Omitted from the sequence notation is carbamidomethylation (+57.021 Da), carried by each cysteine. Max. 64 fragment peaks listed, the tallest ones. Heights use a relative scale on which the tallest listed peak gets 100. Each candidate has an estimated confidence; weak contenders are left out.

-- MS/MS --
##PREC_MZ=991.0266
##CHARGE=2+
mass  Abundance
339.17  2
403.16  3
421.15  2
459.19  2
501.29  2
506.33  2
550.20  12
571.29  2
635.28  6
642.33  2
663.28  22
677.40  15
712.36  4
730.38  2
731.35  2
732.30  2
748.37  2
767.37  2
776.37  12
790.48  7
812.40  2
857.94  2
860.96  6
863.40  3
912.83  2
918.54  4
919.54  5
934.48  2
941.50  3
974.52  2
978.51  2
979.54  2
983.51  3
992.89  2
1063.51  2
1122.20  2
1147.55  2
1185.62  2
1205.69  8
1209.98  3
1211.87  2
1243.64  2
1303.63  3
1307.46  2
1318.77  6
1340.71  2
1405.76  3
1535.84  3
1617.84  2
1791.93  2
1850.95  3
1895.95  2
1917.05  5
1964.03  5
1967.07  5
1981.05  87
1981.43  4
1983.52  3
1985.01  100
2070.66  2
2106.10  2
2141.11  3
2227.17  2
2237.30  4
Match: IM[Oxidation]CEILSSLQIGNFLVK (0.99)
Molecular formula: C88H149N21O26S2
Theoretical neutral mass: 1980.0424 Da
Error: -1.9 ppm
Share of listed intensity explained: 49%
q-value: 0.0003
Protein's organism: Mus musculus
Measured neutral mass: 1980.039 Da
Residues whose order the peaks leave open: S8-L9, G12-N13, F14-K17
Peak identities: y4 at 506.33, y6 at 677.40, y7 at 790.48, y8 at 918.54, y11 at 1205.69, y12 at 1318.77, y15++ at 860.96, y16++ at 934.48, b3 at 421.15, b4 at 550.20, b5 at 663.28, b6 at 776.37, b7 at 863.40, b9 at 1063.51, b6-CH4SO at 712.36, a5 at 635.28, a6 at 748.37, precursor at 1981.05, int. CEI at 403.16

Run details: Taxonomy: Mus musculus. Sample conditions: treatment: proximity-dependent biotinylation of Lima1 interactors; extract: anti-biotin antibody enrichment of biotinylated peptides. Protease for the digest: trypsin. What were the spectra measured on? timsTOF Pro. Peaks come from MaxQuant's processed lists, in which most multiply charged fragments are given as 1+.